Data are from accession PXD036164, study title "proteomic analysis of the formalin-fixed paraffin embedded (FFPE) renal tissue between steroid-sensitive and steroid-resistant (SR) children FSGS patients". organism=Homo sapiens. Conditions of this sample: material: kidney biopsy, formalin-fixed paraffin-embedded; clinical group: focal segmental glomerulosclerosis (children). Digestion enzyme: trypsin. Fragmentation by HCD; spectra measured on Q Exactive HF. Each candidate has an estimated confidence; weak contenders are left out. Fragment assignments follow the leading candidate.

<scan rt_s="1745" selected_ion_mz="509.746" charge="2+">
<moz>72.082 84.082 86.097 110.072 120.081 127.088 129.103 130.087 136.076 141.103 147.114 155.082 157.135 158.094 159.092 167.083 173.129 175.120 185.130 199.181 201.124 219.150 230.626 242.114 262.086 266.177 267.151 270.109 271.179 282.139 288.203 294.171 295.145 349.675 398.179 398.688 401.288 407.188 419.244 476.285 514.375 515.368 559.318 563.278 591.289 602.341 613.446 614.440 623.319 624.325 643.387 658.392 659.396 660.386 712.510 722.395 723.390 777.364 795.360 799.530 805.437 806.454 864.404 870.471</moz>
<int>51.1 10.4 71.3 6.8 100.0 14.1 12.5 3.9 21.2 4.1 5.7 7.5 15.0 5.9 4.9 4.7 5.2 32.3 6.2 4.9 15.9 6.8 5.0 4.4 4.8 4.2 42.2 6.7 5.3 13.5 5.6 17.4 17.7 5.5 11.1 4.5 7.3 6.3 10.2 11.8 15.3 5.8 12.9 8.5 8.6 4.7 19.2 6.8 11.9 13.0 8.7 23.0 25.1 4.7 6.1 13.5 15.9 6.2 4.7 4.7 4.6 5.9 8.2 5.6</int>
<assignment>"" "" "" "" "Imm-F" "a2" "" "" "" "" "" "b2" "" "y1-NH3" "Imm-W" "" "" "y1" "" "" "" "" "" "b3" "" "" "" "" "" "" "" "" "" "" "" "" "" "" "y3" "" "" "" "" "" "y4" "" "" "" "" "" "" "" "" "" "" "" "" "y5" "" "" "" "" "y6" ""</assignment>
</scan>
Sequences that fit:
  GPSWD(+57.02)PFR (65%)
  none of these (35%)
Observed mass: 1017.477 Da